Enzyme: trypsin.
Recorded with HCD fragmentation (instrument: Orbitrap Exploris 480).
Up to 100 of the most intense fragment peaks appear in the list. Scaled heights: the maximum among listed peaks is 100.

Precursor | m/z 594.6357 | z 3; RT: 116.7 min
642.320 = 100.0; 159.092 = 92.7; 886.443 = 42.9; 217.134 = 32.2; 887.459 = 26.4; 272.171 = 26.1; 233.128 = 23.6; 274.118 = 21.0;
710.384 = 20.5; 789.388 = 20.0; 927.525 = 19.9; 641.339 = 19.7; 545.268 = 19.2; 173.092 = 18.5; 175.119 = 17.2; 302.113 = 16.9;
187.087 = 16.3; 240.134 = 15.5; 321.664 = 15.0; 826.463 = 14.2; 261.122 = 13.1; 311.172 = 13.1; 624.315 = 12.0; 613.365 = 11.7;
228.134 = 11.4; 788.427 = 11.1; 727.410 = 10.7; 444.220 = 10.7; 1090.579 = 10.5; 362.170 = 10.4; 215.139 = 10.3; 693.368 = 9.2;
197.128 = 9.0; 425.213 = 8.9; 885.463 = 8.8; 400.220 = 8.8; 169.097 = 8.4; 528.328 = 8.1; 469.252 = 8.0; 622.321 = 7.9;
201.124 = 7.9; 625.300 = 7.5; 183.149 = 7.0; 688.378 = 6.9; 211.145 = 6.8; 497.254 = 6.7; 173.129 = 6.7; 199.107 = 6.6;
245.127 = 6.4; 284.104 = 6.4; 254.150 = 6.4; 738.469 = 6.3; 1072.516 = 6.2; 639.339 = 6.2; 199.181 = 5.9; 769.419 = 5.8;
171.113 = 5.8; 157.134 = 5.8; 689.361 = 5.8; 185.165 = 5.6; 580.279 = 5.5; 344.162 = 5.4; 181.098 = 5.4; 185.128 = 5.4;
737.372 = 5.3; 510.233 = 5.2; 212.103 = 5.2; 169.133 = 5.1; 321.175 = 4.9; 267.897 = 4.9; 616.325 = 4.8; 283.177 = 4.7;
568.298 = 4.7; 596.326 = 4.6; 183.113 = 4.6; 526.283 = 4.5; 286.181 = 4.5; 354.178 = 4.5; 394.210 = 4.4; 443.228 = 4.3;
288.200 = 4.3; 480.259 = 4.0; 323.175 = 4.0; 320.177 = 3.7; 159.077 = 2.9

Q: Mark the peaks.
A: 272.171 [y2], 444.220 [y4], 545.268 [y5], 642.320 [y6], 321.664 [y6^2+], 789.388 [y7], 886.443 [y8], 1072.516 [y9], 173.092 [b2], 400.220 [b4], 710.384 [b8], 624.315 [y6-H2O], 625.300 [y6-NH3], 622.321 [b7-NH3], 157.134 [int AL-CO], 159.077 [int TG], 169.097 [int PA], 171.113 [int PT-CO], 181.098 [int PT-H2O], 185.128 [int AL], 199.107 [int PT], 212.103 [int NP], 217.134 [int PF-CO], 228.134 [int LN], 240.134 [int PAA], 245.127 [int PF], 311.172 [int PAAA], 354.178 [int NPAA], 443.228 [int PFPT], 497.254 [int PAAAW], 159.092 [immonium W]

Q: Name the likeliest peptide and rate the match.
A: TALNPAAAWPFPTGN[+0.9840]RP, probability 98%